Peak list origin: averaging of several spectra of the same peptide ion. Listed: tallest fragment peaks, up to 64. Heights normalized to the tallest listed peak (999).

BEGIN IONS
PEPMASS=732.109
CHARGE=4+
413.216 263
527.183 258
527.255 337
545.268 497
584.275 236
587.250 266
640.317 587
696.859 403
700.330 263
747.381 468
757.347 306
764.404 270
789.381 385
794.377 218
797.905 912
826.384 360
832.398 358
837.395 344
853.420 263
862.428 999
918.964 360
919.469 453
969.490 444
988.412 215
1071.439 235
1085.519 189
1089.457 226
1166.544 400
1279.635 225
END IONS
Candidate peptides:
- VMTVNPDC(cam)ATLETTILDTLHIMHDGK, near certain
PTMs: carbamidomethylation on C8
Theoretical neutral mass: 2924.4082 Da
Share of listed intensity explained: 88%
Backbone bonds with an ion: 14 of 25
Stretches of unproven order: V1-V4, P6-D7, C8-A9, D17-L19, M22-K26
Assignments:
* 413.22 = b4-H2O+
* 527.26 = b5-H2O+
* 545.27 = b5+
* 587.25 = y5+
* 640.32 = y11++
* 696.86 = y12++
* 700.33 = y6+
* 747.38 = y13++
* 757.35 = b7+
* 789.38 = y14-NH3++
* 794.38 = y21+++
* 797.91 = y14++
* 832.40 = y22+++
* 837.40 = y7+
* 853.42 = y15-H2O++
* 862.43 = y15++
* 918.96 = y16++
* 919.47 = y16++ iso1
* 969.49 = y17++
* 988.41 = b9+
* 1071.44 = b10-H2O+
* 1089.46 = b10+
* 1166.54 = y10+
* 1279.64 = y11+

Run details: The material is from Zea mays. The technique used to fragment the peptides was CID.